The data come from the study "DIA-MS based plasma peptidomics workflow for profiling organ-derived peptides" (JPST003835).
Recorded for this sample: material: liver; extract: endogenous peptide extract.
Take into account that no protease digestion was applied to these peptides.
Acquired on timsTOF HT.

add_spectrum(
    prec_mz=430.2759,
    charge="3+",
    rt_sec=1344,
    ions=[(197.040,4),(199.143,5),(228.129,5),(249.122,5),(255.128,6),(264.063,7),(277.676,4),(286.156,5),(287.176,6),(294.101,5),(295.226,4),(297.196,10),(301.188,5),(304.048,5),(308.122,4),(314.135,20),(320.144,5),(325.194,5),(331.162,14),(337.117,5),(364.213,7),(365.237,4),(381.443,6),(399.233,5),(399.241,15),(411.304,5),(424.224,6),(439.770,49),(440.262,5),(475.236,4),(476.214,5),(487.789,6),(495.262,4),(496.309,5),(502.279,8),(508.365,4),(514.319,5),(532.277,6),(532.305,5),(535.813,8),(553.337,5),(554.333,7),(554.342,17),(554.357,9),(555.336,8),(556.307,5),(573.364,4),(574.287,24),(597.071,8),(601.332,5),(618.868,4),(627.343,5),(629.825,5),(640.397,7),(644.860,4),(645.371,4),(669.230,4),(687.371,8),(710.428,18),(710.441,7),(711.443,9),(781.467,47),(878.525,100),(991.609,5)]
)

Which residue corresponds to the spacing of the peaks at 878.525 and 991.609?
The gap amounts to 113.084; the matching residue is leucine or isoleucine (L/I) at residue mass 113.084.

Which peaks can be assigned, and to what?
301.188: y3+, 554.342: y5+, 277.676: y5++, 710.428: y7+, 781.467: y8+, 878.525: y9+, 439.770: y9++, 991.609: y10+, 496.309: y10++, 199.143: b2+, 411.304: b4+, 440.262: y4-NH3+, 487.789: y10-NH3++

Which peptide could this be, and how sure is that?
VVVIPAGVPRKPG (99%)

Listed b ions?
b2 and b4.